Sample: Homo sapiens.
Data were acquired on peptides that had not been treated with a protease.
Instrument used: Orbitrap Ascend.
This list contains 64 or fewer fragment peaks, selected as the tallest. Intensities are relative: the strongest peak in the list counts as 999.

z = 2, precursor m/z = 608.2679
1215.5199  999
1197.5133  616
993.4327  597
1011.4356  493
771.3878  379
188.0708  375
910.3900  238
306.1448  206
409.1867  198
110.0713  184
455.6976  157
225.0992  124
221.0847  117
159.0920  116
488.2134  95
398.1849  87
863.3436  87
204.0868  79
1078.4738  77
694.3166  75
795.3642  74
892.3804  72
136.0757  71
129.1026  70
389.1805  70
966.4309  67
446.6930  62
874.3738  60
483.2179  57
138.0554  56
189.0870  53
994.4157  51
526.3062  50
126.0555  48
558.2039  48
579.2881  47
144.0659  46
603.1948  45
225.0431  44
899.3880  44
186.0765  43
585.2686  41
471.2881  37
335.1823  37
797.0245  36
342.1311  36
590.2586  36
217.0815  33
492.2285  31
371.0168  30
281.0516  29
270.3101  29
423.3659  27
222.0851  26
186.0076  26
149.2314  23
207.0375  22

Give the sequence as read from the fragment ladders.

Precursor neutral mass is 1214.521 Da (m/z 608.2679, charge state 2+).

y fragments, read from the C-terminus, starting with one water and one proton (19.018):
y2 306.1448: +287.1270 = possibly M + R, or T + W
y? 863.3436: +557.1988 = a stretch of undetermined residues
y? 1078.4738: +215.1302 = possibly K + S
Gap between the last y ion and the whole peptide (MH+): 137.05 = H

Take a proton (1.007) as the start and read the b series from the N-terminus:
b2 225.0992: +224.0919 = possibly H + S
b? 579.2881: +354.1889 = a stretch of undetermined residues
b? 694.3166: +115.0285 = D
b? 795.3642: +101.0476 = T
b? 910.3900: +115.0258 = D
b? 1011.4356: +101.0456 = T
Subtracting water and the last b ion from MH+: 186.08 = W

Between the cleavages of b 225.0992 and y 1078.4738, by the precursor mass: 87.04 = S
Between the cleavages of b 225.0992 and y 863.3436, by the precursor mass: 128.09 = K
Between the cleavages of b 579.2881 and y 863.3436, by the precursor mass: 226.10 = possibly E + P

Reading, N- to C-terminus: HSK[226.10]DTDTW (unresolved stretches are given as masses).

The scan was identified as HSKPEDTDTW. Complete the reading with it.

PE weighs 226.095, for the gap of 226.10.
Calculated mass 1214.520 Da; observed 1214.521 Da.

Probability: 99%
Explained peaks:
- 1215.52: prec
- 993.43: b9-H2O
- 1011.44: b9
- 910.39: b8
- 306.14: y2
- 110.07: immonium H
- 455.70: b8(2+)
- 225.10: b2
- 159.09: immonium W
- 398.18: b7(2+)
- 863.34: y7
- 1078.47: y9
- 694.32: b6
- 795.36: b7
- 892.38: b8-H2O
- 389.18: b7-H2O(2+)
- 446.69: b8-H2O(2+)
- 189.09: internal-DT-CO
- 994.42: b9-NH3
- 558.20: internal-PEDTD
- 579.29: b5
- 335.18: b3-H2O
- 342.13: internal-PED
- 217.08: internal-DT